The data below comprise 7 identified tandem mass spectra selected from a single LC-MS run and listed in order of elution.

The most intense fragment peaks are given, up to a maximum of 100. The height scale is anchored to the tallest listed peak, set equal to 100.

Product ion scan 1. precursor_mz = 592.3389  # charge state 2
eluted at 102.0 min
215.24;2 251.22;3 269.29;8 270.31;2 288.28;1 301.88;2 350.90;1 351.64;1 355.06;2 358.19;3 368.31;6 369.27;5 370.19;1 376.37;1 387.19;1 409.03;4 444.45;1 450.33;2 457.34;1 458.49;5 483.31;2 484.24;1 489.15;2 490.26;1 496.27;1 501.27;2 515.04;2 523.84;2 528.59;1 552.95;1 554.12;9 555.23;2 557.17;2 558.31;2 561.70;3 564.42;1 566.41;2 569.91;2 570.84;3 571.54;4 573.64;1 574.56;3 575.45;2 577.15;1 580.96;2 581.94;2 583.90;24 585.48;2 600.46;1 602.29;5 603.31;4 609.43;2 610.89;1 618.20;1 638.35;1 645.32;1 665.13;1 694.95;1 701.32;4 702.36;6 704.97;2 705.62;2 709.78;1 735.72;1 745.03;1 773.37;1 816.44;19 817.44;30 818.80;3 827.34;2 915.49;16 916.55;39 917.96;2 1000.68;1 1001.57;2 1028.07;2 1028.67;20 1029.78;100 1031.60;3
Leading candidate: (tmt)-QMIVDVIH
Estimated probability: 99%
Next best: none
Modifications: a TMT 6/10/11-plex tag on the N-terminus; Explained intensity: 21%; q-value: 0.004; Source protein: 40S ribosomal protein S24 (PAPYR_10156, A0ABQ8UAR0); Residues: 45-52; Species: Paratrimastix pyriformis; Precursor neutral mass: 1182.663 Da
Peak identities: 251.22 = y2-H2O | 269.29 = y2 | 358.19 = b1 | 368.31 = y3 | 483.31 = y4 | 489.15 = b2 | 602.29 = b3 | 701.32 = b4 | 816.44 = b5 | 915.49 = b6 | 1028.67 = b7

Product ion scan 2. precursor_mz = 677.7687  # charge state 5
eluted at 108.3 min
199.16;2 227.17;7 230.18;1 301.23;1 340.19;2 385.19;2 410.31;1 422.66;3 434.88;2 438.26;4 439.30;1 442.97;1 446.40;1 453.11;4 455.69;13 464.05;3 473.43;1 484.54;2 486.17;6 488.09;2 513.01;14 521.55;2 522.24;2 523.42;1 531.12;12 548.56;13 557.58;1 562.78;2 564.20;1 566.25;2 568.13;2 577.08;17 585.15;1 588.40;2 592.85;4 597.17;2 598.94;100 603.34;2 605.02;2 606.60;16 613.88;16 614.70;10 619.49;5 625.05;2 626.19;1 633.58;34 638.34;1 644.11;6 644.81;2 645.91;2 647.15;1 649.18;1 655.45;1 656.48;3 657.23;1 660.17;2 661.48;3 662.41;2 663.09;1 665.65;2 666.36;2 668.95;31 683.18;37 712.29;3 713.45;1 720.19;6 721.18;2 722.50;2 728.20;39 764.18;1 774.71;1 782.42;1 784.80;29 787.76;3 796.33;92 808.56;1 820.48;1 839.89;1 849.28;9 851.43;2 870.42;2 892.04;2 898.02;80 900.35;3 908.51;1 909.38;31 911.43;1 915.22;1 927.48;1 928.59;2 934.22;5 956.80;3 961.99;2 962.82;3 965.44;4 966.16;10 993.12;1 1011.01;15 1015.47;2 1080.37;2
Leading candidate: (tmt)-AHFGAGRPELVPEPELVEMAGVRPEPITR at M+1
Estimated probability: 99%
Next best: none
Modifications: a TMT 6/10/11-plex tag on the N-terminus; Explained intensity: 61%; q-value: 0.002; Source protein: UBR-type domain-containing protein (PAPYR_8638, A0ABQ8UDN7); Residues: 1549-1577; Species: Paratrimastix pyriformis; Precursor neutral mass: 3383.807 Da (M+1 peak)
Peak identities: 434.88 = y7^2 | 438.26 = b2 | 439.30 = b2 iso1 | 484.54 = y8^2 | 486.17 = y4 | 513.01 = y9^2 | 548.56 = y10^2 | 577.08 = b9^2 | 598.94 = y16^3 | 606.60 = b15^3 | 613.88 = y11^2 | 633.58 = b10^2 | 683.18 = b11^2 | 712.29 = y6 | 728.20 = y13^2 | 784.80 = y14^2 | 796.33 = b13^2 | 849.28 = y15^2 | 909.38 = b15^2 | 965.44 = b16^2 | 1011.01 = y18^2

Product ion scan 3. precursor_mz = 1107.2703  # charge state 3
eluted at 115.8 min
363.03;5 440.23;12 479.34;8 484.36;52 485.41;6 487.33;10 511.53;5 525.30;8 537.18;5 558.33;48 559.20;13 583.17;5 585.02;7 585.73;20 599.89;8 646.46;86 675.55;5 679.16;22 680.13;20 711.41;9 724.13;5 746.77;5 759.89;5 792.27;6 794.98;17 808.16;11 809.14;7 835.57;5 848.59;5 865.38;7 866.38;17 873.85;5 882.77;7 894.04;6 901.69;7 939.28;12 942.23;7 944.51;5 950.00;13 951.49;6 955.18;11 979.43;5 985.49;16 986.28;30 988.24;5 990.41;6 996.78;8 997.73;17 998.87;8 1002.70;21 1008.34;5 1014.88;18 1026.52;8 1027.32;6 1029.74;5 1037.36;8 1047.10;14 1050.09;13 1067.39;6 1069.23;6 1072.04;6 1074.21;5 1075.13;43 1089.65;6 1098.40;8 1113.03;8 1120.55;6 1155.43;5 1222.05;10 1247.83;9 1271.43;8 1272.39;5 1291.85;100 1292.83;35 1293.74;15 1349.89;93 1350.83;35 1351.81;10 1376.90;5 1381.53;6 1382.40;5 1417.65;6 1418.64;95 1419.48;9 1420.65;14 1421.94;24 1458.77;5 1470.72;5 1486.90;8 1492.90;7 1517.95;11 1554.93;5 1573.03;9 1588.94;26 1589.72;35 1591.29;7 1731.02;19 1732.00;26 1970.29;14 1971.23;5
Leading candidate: (tmt)-ASVAPPPEAATQPAAPAAAEPPASVEQVPVIR at M+1
Estimated probability: 90%
Next best: none
Modifications: a TMT 6/10/11-plex tag on the N-terminus; Explained intensity: 52%; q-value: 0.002; Source protein: Bromodomain adjacent to zinc finger domain protein 1A (PAPYR_677, A0ABQ8UU62); Residues: 1448-1479; Species: Paratrimastix pyriformis; Precursor neutral mass: 3318.789 Da (M+1 peak)
Peak identities: 484.36 = y4 | 485.41 = y4 iso1 | 487.33 = b3 | 558.33 = b4 | 559.20 = b4 iso1 | 646.46 = y12^2 | 794.98 = b15^2 | 866.38 = y17^2 | 901.69 = y18^2 | 950.00 = b19^2 | 985.49 = y20^2 | 1014.88 = b20^2 | 1026.52 = y9 | 1027.32 = y9 iso1 | 1120.55 = b10 | 1291.85 = y12 | 1292.83 = y12 iso1 | 1349.89 = b12 | 1350.83 = b12 iso1 | 1381.53 = y28^2 | 1418.64 = b28^2 | 1517.95 = b14 | 1573.03 = b31^2 | 1588.94 = b15 | 1731.02 = y17 | 1970.29 = y20 | 1971.23 = y20 iso1

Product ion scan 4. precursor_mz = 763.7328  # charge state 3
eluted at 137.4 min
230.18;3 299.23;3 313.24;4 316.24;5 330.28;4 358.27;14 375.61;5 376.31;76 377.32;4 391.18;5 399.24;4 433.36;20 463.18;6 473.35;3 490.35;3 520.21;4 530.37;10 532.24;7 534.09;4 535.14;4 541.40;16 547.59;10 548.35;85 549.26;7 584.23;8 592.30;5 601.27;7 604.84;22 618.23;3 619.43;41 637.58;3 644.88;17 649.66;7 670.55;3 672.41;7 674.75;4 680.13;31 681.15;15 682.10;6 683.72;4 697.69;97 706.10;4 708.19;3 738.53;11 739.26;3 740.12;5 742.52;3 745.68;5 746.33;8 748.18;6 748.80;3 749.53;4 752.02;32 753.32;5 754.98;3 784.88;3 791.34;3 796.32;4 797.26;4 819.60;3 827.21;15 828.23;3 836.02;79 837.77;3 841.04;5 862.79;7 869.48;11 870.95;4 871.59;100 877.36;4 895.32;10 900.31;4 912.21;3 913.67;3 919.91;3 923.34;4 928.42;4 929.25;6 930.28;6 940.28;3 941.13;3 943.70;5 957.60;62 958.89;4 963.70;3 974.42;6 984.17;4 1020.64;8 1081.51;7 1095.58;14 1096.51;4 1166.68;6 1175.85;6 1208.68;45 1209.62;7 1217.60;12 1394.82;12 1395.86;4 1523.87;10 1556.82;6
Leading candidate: (tmt)-QPELPEGDIWEFAN(deam)GK(tmt)
Estimated probability: 95%
Next best: none
Modifications: a TMT 6/10/11-plex tag on the N-terminus, deamidation on N14 and a TMT 6/10/11-plex tag on K16; Explained intensity: 64%; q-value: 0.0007; Source protein: E3 ubiquitin-protein ligase HERC2 (PAPYR_6903, A0ABQ8UH86); Residues: 2120-2135; Species: Paratrimastix pyriformis; Precursor neutral mass: 2288.177 Da
Peak identities: 330.28 = a1 | 358.27 = b1 | 376.31 = y1 | 377.32 = y1 iso1 | 433.36 = y2 | 530.37 = y3-H2O | 541.40 = y7^2 | 548.35 = y3 | 549.26 = y3 iso1 | 584.23 = b3 | 604.84 = b9^2 | 619.43 = y4 | 697.69 = b10^2 | 827.21 = b12-H2O^2 | 836.02 = b12^2 | 871.59 = b13^2 | 895.32 = y6 | 957.60 = b15^2 | 1081.51 = y7 | 1095.58 = b8 | 1096.51 = b8 iso1 | 1208.68 = b9 | 1209.62 = b9 iso1 | 1394.82 = b10 | 1395.86 = b10 iso1 | 1523.87 = b11

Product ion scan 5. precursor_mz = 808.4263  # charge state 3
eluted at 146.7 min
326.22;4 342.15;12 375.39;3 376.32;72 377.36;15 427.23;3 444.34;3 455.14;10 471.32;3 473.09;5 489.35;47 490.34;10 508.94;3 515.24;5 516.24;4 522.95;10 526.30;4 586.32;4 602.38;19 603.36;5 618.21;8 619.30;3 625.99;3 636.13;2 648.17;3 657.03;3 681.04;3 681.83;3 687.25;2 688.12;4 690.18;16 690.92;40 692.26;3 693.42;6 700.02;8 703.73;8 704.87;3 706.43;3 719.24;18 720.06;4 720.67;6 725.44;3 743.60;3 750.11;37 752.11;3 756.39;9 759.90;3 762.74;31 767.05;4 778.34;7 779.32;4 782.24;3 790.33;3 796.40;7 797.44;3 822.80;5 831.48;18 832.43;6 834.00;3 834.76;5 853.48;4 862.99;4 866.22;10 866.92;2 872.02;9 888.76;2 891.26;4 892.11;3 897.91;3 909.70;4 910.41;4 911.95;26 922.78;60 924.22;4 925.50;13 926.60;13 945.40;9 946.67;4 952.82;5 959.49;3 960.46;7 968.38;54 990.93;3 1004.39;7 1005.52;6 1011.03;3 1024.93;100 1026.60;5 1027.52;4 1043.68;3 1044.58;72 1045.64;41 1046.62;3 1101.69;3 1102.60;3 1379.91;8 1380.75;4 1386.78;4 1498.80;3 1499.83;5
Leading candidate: (tmt)-VN(deam)GM(ox)APEVPEDIYC(cam)LIK(tmt)
Estimated probability: 95%
Next best: none
Modifications: a TMT 6/10/11-plex tag on the N-terminus, deamidation on N2, oxidation on M4, carbamidomethylation on C14 and a TMT 6/10/11-plex tag on K17; Explained intensity: 56%; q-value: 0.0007; Source protein: 40S ribosomal protein S13 (PAPYR_401, A0ABQ8V238); Residues: 77-93; Species: Paratrimastix pyriformis; Precursor neutral mass: 2422.257 Da
Peak identities: 376.32 = y1 | 377.36 = y1 iso1 | 427.23 = b2-NH3 | 444.34 = b2 | 489.35 = y2 | 490.34 = y2 iso1 | 522.95 = b8^2 | 602.38 = y3 | 603.36 = y3 iso1 | 648.17 = b4 | 690.18 = y9^2 | 719.24 = b5 | 720.06 = b5 iso1 | 750.11 = b12^2 | 762.74 = y4 | 831.48 = b13^2 | 925.50 = y5 | 945.40 = b7 | 968.38 = b15^2 | 1024.93 = b16^2 | 1044.58 = b8 | 1045.64 = b8 iso1 | 1498.80 = b12

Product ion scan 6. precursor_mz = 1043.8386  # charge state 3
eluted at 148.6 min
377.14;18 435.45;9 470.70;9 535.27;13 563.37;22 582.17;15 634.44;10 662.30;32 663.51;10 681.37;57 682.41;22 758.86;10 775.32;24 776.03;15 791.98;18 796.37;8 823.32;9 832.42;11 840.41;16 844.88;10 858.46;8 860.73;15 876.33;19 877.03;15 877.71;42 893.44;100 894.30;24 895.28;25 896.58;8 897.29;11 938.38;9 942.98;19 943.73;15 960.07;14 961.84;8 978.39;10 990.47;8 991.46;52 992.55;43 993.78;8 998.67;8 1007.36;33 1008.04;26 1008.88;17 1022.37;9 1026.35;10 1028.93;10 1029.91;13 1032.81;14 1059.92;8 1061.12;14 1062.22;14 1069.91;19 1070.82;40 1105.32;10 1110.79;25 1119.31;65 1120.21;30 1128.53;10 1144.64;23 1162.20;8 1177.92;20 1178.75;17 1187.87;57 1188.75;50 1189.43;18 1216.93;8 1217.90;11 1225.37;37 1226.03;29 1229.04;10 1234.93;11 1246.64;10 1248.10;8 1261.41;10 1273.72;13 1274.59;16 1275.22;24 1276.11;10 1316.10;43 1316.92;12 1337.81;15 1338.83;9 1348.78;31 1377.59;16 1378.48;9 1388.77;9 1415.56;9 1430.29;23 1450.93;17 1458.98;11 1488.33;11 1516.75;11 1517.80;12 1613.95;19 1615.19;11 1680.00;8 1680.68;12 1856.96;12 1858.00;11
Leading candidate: (tmt)-FWVLTN(deam)SVC(cam)LYQDEHNPDVFYPR
Estimated probability: 95%
Next best: none
Modifications: a TMT 6/10/11-plex tag on the N-terminus, deamidation on N6 and carbamidomethylation on C9; Explained intensity: 43%; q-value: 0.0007; Source protein: 4-alpha-glucanotransferase (PAPYR_1866, A0ABQ8UTR8); Residues: 751-773; Species: Paratrimastix pyriformis; Precursor neutral mass: 3128.494 Da
Peak identities: 377.14 = b1 | 535.27 = a2 | 563.37 = b2 | 582.17 = y4 | 662.30 = b3 | 681.37 = y5 | 682.41 = y5 iso1 | 758.86 = y12^2 | 775.32 = b4 | 796.37 = y6 | 840.41 = y13^2 | 858.46 = b5-H2O | 876.33 = b5 or y7-NH3 | 893.44 = y7 | 894.30 = y7 iso1 | 897.29 = y14^2 | 990.47 = y8-NH3 | 991.46 = b6 | 1007.36 = y8 | 1026.35 = y16^2 | 1062.22 = b15^2 | 1069.91 = y17^2 | 1119.31 = b16^2 | 1144.64 = y9 | 1177.92 = y19^2 | 1225.37 = b18^2 | 1234.93 = y20^2 | 1273.72 = y10 | 1274.59 = b19^2 | 1377.59 = y22^2 | 1516.75 = y12 | 1517.80 = y12 iso1 | 1613.95 = b11 | 1856.96 = b13 | 1858.00 = b13 iso1

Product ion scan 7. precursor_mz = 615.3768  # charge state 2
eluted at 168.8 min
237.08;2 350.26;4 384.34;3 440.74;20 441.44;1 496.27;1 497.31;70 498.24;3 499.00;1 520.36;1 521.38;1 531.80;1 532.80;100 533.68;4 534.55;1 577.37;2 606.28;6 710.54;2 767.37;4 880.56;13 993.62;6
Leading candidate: (tmt)-AAAGPLGLIAF
Estimated probability: 90%
Next best: none
Modifications: a TMT 6/10/11-plex tag on the N-terminus; Explained intensity: 15%; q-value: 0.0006; Source protein: GPR1/FUN34/yaaH family protein (PAPYR_6476, A0ABQ8UF80); Residues: 11-21; Species: Paratrimastix pyriformis; Precursor neutral mass: 1228.739 Da
Peak identities: 237.08 = y2 | 350.26 = y3 | 606.28 = parent-H2O^2 | 710.54 = b6 | 767.37 = b7 | 880.56 = b8 | 993.62 = b9

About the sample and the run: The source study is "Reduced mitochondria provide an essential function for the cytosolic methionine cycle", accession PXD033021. The sample material stems from Paratrimastix pyriformis. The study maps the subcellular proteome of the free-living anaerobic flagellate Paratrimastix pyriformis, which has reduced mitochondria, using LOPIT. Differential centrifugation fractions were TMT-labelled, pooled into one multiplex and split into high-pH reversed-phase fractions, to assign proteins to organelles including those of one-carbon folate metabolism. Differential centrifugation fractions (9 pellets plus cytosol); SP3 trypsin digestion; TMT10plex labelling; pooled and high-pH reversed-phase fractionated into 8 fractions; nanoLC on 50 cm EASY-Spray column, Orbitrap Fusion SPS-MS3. Peptides were produced with trypsin as the protease. MS2 spectra: CID, acquired on Orbitrap Fusion. MS2 resolution: low (0.5 m/z tolerance).